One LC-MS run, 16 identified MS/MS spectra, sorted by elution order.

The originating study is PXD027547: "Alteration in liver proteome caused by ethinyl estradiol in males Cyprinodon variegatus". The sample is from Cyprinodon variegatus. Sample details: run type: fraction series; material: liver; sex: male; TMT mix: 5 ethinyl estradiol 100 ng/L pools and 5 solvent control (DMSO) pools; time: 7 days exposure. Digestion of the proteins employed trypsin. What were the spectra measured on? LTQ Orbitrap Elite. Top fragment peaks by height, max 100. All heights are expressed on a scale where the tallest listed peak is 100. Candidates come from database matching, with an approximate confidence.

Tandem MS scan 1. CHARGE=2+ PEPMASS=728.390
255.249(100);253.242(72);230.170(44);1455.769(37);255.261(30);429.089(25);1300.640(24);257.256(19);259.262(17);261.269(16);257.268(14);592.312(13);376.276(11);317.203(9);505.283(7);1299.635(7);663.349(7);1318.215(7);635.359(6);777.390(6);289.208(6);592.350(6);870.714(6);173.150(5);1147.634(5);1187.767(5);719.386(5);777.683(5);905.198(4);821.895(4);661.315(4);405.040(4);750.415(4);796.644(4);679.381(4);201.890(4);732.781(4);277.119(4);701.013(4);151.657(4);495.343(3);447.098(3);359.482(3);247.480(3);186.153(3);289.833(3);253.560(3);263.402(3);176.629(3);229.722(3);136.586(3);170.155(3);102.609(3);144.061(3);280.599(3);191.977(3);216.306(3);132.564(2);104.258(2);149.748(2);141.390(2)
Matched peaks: 376.276 = y1, 592.350 = y3, 679.381 = y4, 317.203 = b1, 505.283 = b3, 592.312 = b4, 663.349 = b5, 777.390 = b6, 289.208 = a1, 635.359 = a5, 719.386 = prec-H2O++, 1455.769 = prec, 230.170 = intact tag
Ranked matches: {"[+229.1629]-STSSANSSEK[+229.1629]": "90%"}
Calculated mass: 1454.7618 Da

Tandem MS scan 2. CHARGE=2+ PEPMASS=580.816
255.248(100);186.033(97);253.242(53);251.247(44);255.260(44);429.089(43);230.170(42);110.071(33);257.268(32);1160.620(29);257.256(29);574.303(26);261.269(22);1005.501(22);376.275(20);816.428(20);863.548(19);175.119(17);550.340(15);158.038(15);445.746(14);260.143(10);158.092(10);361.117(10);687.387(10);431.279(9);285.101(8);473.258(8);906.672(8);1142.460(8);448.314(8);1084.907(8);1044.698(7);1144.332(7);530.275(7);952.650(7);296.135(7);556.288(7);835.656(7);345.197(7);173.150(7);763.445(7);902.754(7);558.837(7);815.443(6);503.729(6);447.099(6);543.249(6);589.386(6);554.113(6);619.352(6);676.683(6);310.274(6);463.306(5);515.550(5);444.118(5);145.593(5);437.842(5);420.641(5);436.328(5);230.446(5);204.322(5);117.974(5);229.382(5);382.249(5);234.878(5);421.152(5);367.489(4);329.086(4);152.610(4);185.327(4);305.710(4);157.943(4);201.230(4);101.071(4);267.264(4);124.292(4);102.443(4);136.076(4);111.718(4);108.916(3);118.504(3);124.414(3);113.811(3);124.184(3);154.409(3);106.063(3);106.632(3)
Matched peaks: 175.119 = y1, 816.428 = y7, 345.197 = b1, 473.258 = b2, 574.303 = b3, 687.387 = b4, 815.443 = b5, 158.092 = y1-NH3, 556.288 = b3-H2O, 1160.620 = prec, 101.071 = Q immonium, 230.170 = intact tag
Ranked matches: {"[+229.1629]-DQTLQGNR": "90%"}
Calculated mass: 1159.6148 Da

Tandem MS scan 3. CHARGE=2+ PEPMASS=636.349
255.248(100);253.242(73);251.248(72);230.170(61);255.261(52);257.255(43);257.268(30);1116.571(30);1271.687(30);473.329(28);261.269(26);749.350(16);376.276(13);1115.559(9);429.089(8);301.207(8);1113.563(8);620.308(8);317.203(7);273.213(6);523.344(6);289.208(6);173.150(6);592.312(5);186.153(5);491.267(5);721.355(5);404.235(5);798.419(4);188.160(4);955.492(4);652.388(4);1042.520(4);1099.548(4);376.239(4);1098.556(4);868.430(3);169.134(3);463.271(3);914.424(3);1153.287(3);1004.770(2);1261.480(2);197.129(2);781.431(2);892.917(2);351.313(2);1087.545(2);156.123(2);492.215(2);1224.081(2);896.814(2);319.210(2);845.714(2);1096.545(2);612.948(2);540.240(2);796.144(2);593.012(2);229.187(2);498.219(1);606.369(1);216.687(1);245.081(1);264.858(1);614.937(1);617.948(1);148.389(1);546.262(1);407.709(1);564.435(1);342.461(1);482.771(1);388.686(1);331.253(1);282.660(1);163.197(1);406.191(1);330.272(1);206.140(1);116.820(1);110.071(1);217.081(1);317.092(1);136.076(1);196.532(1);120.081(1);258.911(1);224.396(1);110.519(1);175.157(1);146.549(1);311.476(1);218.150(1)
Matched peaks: 376.276 = y1, 523.344 = y2, 652.388 = y3, 781.431 = y4, 955.492 = y6, 317.203 = b1, 404.235 = b2, 491.267 = b3, 620.308 = b4, 749.350 = b5, 289.208 = a1, 376.239 = a2, 463.271 = a3, 592.312 = a4, 721.355 = a5, 1271.687 = prec, 120.081 = F immonium, 230.170 = intact tag
Ranked matches: {"[+229.1629]-SSSEEFK[+229.1629]": "90%"}
Calculated mass: 1270.6811 Da

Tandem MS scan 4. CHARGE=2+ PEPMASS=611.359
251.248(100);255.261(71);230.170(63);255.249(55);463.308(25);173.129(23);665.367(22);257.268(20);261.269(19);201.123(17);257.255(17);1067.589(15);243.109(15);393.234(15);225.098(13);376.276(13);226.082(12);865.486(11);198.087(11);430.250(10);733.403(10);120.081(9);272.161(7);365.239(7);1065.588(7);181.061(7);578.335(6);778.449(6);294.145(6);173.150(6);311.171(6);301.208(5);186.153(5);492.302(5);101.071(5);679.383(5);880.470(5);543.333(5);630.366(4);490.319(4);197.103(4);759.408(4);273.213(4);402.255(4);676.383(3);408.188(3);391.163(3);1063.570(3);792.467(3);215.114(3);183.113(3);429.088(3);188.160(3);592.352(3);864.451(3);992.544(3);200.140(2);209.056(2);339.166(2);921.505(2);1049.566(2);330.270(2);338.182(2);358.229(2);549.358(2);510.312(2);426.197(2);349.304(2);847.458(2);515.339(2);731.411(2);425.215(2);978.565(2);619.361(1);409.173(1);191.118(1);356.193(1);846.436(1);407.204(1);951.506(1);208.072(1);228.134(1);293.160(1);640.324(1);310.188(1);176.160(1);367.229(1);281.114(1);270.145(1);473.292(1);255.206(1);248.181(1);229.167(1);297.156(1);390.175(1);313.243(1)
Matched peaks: 376.276 = y1, 463.308 = y2, 592.352 = y3, 679.383 = y4, 792.467 = y5, 921.505 = y6, 301.208 = b1, 430.250 = b2, 543.333 = b3, 630.366 = b4, 759.408 = b5, 846.436 = b6, 273.213 = a1, 402.255 = a2, 515.339 = a3, 731.411 = a5, 230.170 = intact tag
Ranked matches: {"[+229.1629]-AELSESK[+229.1629]": "90%"}
Calculated mass: 1220.7018 Da

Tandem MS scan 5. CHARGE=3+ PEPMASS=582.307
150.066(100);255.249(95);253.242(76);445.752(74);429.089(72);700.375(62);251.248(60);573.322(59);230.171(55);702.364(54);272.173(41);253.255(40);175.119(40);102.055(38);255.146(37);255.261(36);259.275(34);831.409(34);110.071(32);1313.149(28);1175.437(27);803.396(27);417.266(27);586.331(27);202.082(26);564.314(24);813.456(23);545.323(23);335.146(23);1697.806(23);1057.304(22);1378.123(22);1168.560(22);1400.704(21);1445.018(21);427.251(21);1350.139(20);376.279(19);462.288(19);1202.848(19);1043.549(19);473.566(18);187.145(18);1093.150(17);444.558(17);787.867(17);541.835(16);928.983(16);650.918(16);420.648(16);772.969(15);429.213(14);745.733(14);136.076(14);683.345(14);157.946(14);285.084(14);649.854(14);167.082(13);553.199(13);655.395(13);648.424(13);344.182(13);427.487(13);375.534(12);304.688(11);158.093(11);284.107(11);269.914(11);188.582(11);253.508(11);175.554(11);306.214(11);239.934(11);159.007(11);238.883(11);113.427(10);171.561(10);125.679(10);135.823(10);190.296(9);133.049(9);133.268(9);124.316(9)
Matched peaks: 175.119 = y1, 272.173 = y2, 586.331 = y5, 700.375 = y6, 813.456 = y7, 1043.549 = y9, 573.322 = b4, 702.364 = b5, 831.409 = b6, 158.093 = y1-NH3, 255.146 = y2-NH3, 683.345 = y6-NH3, 427.251 = b3-H2O, 417.266 = a3, 545.323 = a4, 344.182 = int(ETL), 429.213 = int(LNSN), 102.055 = E immonium, 230.171 = intact tag
Ranked matches: {"[+229.1629]-GGTQEETLNSNIPR": "99%"}
Calculated mass: 1743.8954 Da

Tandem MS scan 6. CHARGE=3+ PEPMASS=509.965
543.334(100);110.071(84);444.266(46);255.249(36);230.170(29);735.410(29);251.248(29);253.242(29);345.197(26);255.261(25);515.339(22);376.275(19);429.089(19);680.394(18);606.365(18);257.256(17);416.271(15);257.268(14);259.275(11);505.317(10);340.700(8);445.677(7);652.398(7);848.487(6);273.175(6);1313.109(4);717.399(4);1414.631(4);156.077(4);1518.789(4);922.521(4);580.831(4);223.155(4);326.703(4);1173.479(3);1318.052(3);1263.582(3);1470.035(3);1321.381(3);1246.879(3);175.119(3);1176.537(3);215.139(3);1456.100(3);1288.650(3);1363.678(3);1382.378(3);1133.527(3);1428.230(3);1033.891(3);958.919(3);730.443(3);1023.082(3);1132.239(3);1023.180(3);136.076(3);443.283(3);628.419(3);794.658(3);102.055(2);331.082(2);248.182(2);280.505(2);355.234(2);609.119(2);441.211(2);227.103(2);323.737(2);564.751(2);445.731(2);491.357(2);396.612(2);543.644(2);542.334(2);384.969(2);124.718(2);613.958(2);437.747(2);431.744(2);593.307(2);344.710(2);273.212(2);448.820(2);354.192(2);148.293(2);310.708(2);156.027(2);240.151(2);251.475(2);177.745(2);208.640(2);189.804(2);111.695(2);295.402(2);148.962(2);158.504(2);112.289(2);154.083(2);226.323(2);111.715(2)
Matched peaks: 376.275 = y1, 505.317 = y2, 606.365 = y3, 735.410 = y4, 848.487 = y5, 345.197 = b1, 444.266 = b2, 543.334 = b3, 680.394 = b4, 340.700 = b4++, 922.521 = b6, 717.399 = y4-H2O, 416.271 = a2, 515.339 = a3, 652.398 = a4, 102.055 = E immonium, 110.071 = H immonium, 230.170 = intact tag
Ranked matches: {"[+229.1629]-DVVHIETEK[+229.1629]": "99%"}
Calculated mass: 1526.8710 Da

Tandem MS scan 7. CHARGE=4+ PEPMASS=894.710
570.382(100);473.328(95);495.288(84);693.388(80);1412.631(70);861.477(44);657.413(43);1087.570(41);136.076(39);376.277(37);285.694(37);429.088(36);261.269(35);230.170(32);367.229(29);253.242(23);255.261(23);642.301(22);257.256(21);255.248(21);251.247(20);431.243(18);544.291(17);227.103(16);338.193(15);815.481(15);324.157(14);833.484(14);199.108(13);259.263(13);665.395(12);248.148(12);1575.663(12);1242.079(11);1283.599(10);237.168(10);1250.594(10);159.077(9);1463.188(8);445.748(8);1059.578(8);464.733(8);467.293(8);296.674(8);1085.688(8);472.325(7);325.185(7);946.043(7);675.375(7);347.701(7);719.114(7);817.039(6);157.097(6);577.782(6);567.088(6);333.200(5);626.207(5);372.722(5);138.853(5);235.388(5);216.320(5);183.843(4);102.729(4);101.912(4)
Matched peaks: 376.277 = y1, 473.328 = y2, 237.168 = y2++, 570.382 = y3, 285.694 = y3++, 657.413 = y4, 815.481 = y6, 367.229 = b1, 495.288 = b2, 248.148 = b2++, 296.674 = b3++, 693.388 = b4, 861.477 = b6, 431.243 = b6++, 1087.570 = b8, 544.291 = b8++, 675.375 = b4-H2O, 338.193 = b4-H2O++, 467.293 = a2, 665.395 = a4, 833.484 = a6, 1059.578 = a8, 159.077 = int(SA), 199.108 = int(PT), 227.103 = int(PE), 324.157 = int(PEP), 136.076 = Y immonium, 230.170 = intact tag
Ranked matches: {"[+229.1629]-HQPTPAPEPPQK[+229.1629]DDDEEEYVSASPPK[+229.1629]": "90%"}
Calculated mass: 3574.8036 Da

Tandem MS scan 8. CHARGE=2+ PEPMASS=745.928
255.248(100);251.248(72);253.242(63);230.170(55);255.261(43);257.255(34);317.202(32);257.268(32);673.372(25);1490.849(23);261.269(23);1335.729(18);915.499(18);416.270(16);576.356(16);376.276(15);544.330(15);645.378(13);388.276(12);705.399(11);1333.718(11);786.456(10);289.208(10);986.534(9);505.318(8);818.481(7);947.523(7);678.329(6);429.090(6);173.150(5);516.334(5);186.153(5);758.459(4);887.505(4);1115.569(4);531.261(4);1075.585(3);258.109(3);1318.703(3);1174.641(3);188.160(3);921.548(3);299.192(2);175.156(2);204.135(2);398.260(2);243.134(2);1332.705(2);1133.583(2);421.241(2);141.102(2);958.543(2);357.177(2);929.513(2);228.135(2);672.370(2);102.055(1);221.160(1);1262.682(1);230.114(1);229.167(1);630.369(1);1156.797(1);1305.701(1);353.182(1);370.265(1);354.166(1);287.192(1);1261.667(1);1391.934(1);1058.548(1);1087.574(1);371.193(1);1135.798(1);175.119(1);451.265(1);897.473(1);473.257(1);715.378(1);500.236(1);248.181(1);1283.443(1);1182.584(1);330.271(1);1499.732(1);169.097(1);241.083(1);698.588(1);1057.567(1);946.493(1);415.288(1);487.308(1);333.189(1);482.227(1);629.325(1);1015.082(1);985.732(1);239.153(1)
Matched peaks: 376.276 = y1, 505.318 = y2, 576.356 = y3, 705.399 = y4, 818.481 = y5, 947.523 = y6, 1075.585 = y7, 1174.641 = y8, 317.202 = b1, 416.270 = b2, 544.330 = b3, 673.372 = b4, 786.456 = b5, 915.499 = b6, 986.534 = b7, 1115.569 = b8, 487.308 = y2-H2O, 929.513 = y6-H2O, 1057.567 = y7-H2O, 1058.548 = y7-NH3, 398.260 = b2-H2O, 289.208 = a1, 388.276 = a2, 516.334 = a3, 645.378 = a4, 758.459 = a5, 887.505 = a6, 958.543 = a7, 1490.849 = prec, 353.182 = int(QEL-H2O), 357.177 = int(VQE), 371.193 = int(QEL), 500.236 = int(QELE), 102.055 = E immonium, 230.170 = intact tag
Ranked matches: {"[+229.1629]-SVQELEAEK[+229.1629]": "99%"}
Calculated mass: 1489.8394 Da

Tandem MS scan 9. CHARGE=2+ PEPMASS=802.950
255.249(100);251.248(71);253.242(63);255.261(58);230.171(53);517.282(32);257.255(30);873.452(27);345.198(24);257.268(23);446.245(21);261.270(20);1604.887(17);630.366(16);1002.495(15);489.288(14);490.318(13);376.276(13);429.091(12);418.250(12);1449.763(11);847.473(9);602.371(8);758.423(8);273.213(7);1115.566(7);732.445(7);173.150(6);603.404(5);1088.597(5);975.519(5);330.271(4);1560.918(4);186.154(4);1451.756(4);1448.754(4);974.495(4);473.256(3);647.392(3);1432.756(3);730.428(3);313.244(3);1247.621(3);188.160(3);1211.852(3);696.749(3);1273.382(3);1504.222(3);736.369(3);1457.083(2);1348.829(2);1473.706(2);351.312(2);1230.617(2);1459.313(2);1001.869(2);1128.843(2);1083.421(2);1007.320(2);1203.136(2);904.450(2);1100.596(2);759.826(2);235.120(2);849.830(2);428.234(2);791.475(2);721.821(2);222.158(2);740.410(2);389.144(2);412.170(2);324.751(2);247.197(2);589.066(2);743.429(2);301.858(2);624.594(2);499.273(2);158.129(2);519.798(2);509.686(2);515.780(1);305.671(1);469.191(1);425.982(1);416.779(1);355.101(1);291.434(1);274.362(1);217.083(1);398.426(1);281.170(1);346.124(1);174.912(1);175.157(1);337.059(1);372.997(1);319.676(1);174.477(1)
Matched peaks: 376.276 = y1, 490.318 = y2, 603.404 = y3, 732.445 = y4, 847.473 = y5, 345.198 = b1, 446.245 = b2, 517.282 = b3, 630.366 = b4, 758.423 = b5, 873.452 = b6, 1002.495 = b7, 428.234 = b2-H2O, 499.273 = b3-H2O, 740.410 = b5-H2O, 418.250 = a2, 489.288 = a3, 602.371 = a4, 730.428 = a5, 974.495 = a7, 1604.887 = prec, 230.171 = intact tag
Ranked matches: {"[+229.1629]-DTALQDELNK[+229.1629]": "99%"}
Calculated mass: 1603.8823 Da

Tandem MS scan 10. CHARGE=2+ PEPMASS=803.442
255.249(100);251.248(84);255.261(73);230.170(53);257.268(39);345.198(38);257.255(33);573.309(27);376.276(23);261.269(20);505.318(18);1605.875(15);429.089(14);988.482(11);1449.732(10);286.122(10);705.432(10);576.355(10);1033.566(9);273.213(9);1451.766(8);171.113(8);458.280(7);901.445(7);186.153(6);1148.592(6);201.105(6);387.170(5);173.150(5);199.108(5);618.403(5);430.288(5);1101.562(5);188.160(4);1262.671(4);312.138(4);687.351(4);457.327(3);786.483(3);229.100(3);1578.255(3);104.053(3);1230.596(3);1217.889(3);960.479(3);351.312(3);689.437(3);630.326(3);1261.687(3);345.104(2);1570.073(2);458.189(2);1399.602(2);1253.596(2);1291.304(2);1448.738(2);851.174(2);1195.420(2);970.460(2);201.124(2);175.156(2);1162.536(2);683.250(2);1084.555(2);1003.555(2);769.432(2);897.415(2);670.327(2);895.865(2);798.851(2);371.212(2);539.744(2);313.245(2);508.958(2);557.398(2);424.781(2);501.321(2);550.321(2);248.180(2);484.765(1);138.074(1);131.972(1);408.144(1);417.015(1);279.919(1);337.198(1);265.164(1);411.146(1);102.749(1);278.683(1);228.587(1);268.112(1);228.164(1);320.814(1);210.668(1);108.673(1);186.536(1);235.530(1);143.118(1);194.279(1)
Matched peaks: 376.276 = y1, 505.318 = y2, 618.403 = y3, 705.432 = y4, 1033.566 = y8, 1148.592 = y9, 1261.687 = y10, 345.198 = b1, 458.280 = b2, 573.309 = b3, 630.326 = b4, 687.351 = b5, 901.445 = b7, 988.482 = b8, 1101.562 = b9, 1230.596 = b10, 786.483 = y5-H2O, 970.460 = b8-H2O, 430.288 = a2, 960.479 = a8, 1605.875 = prec, 345.104 = int(DGGD), 230.170 = intact tag
Ranked matches: {"[+229.1629]-DIDGGDVSLEK[+229.1629]": "99%"}
Calculated mass: 1604.8663 Da

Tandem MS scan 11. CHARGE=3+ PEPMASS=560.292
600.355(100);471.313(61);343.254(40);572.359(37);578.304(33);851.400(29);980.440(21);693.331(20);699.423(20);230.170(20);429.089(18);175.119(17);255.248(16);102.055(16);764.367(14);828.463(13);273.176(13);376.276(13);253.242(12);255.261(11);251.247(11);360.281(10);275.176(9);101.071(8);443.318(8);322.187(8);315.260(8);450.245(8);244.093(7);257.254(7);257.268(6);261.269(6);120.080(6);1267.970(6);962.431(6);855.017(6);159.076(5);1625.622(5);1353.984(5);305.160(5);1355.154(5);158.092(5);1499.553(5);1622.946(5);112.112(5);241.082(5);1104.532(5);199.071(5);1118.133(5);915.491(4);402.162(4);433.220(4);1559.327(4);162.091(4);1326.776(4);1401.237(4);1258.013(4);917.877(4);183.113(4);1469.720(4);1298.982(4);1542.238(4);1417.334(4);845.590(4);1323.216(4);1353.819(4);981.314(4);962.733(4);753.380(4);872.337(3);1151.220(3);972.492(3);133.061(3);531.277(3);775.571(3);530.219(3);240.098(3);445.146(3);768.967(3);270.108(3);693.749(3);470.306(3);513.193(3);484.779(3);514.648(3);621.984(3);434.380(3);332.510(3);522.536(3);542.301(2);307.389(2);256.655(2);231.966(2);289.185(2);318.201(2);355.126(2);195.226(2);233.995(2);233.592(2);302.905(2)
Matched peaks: 175.119 = y1, 322.187 = y2, 450.245 = y3, 578.304 = y4, 693.331 = y5, 764.367 = y6, 851.400 = y7, 980.440 = y8, 343.254 = b1, 471.313 = b2, 600.355 = b3, 699.423 = b4, 828.463 = b5, 915.491 = b6, 158.092 = y1-NH3, 305.160 = y2-NH3, 433.220 = y3-NH3, 962.431 = y8-H2O, 315.260 = a1, 443.318 = a2, 572.359 = a3, 159.076 = int(SA), 244.093 = int(DQ), 402.162 = int(SADQ), 101.071 = Q immonium, 102.055 = E immonium, 120.080 = F immonium, 230.170 = intact tag
Ranked matches: {"[+229.1629]-LQEVESADQQFR": "99%"}
Calculated mass: 1677.8525 Da

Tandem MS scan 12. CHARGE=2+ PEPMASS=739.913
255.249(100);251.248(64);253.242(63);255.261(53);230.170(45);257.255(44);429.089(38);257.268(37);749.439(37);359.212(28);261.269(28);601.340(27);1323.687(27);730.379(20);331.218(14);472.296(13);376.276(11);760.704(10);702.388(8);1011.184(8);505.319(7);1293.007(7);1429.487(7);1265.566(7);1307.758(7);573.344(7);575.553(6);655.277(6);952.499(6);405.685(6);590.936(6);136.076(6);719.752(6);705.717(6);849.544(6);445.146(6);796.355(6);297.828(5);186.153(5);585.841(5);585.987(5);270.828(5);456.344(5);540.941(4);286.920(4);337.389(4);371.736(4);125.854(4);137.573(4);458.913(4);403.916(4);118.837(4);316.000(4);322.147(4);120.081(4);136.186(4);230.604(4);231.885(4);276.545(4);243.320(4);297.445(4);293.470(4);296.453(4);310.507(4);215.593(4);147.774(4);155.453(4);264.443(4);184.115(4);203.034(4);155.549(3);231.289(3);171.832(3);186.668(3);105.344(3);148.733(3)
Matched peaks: 376.276 = y1, 505.319 = y2, 749.439 = y4, 359.212 = b1, 472.296 = b2, 601.340 = b3, 730.379 = b4, 331.218 = a1, 573.344 = a3, 702.388 = a4, 120.081 = F immonium, 230.170 = intact tag
Ranked matches: {"[+229.1629]-EIEEPFEK[+229.1629]": "95%"}
Calculated mass: 1477.8070 Da

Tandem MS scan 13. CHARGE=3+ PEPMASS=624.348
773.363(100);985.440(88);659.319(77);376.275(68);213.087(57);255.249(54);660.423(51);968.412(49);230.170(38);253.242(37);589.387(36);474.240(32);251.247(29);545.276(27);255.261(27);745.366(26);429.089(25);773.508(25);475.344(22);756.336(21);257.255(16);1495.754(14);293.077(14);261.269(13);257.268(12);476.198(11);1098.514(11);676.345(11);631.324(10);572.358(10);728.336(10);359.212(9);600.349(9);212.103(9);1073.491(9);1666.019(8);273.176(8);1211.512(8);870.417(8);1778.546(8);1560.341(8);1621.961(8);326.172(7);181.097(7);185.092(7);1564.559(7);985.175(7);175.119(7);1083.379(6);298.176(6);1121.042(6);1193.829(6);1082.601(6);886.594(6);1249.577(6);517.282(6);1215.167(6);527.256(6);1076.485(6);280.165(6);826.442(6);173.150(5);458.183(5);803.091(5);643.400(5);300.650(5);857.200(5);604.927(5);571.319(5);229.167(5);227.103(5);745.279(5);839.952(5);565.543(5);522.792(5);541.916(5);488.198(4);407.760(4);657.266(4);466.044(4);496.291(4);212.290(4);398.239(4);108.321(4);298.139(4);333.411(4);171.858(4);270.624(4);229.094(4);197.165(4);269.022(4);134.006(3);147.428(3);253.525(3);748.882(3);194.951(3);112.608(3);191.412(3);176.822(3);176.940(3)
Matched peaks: 376.275 = y1, 475.344 = y2, 589.387 = y3, 660.423 = y4, 773.508 = y5, 886.594 = y6, 359.212 = b1, 474.240 = b2, 545.276 = b3, 659.319 = b4, 773.363 = b5, 870.417 = b6, 985.440 = b7, 1495.754 = b12, 572.358 = y3-NH3, 643.400 = y4-NH3, 756.336 = b5-NH3, 968.412 = b7-NH3, 517.282 = a3, 631.324 = a4, 745.366 = a5, 185.092 = int(PD-CO), 212.103 = int(NP), 213.087 = int(PD), 229.094 = int(NN), 326.172 = int(PDI), 398.239 = int(LANV), 230.170 = intact tag
Ranked matches: {"[+229.1629]-EDANNPDILANVK[+229.1629]": "99%"}
Calculated mass: 1870.0202 Da

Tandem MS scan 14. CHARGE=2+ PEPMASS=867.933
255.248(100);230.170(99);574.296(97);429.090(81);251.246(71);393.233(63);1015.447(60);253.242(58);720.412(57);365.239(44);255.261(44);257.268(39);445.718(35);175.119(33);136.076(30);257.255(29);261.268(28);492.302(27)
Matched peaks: 175.119 = y1, 574.296 = y5, 1015.447 = y8, 393.233 = b1, 492.302 = b2, 720.412 = b4, 365.239 = a1, 136.076 = Y immonium, 230.170 = intact tag
Ranked matches: {"[+229.1629]-YVIDYYDGEVNR": "90%"}
Calculated mass: 1733.8464 Da

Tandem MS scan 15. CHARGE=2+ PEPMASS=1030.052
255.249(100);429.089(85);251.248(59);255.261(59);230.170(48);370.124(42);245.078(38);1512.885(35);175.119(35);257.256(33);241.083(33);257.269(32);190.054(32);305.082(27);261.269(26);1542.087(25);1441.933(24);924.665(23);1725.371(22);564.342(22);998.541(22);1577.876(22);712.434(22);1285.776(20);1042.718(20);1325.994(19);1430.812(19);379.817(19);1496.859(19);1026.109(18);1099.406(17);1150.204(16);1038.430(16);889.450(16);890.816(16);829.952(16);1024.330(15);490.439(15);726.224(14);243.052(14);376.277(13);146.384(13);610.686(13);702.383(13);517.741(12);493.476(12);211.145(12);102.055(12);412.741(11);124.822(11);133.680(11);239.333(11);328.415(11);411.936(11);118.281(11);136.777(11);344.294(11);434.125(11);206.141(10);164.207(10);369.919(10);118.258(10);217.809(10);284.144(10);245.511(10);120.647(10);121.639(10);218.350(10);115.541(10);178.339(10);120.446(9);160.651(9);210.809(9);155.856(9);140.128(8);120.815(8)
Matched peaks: 175.119 = y1, 712.434 = y6, 1285.776 = y9, 190.054 = b1, 305.082 = b2, 434.125 = b3, 241.083 = b2-CH4SO, 370.124 = b3-CH4SO, 102.055 = E immonium, 230.170 = intact tag
Ranked matches: {"[+42.0106]-M[+15.9949]DEIQVESK[+229.1629]PLLVDR": "90%"}
Calculated mass: 2058.0870 Da

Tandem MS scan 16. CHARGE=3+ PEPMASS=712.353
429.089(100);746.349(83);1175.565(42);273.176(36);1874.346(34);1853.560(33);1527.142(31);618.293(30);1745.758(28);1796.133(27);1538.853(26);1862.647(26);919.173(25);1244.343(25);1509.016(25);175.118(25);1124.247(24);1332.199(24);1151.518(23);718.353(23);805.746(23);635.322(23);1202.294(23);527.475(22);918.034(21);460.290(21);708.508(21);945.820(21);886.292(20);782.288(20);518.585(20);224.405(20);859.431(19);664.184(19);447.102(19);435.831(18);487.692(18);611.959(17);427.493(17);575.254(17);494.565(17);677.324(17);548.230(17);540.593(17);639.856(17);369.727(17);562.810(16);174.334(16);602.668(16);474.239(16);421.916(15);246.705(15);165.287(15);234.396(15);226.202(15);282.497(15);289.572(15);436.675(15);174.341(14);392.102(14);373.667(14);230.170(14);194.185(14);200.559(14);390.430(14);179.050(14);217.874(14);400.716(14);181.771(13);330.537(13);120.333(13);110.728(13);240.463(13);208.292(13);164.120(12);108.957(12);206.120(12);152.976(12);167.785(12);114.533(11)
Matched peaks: 175.118 = y1, 460.290 = y4, 1175.565 = y10, 474.239 = b2, 618.293 = b4, 746.349 = b5, 859.431 = b6, 718.353 = a5, 230.170 = intact tag
Ranked matches: {"[+229.1629]-DESGQLTPTSWEDALTR": "90%"}
Calculated mass: 2134.0381 Da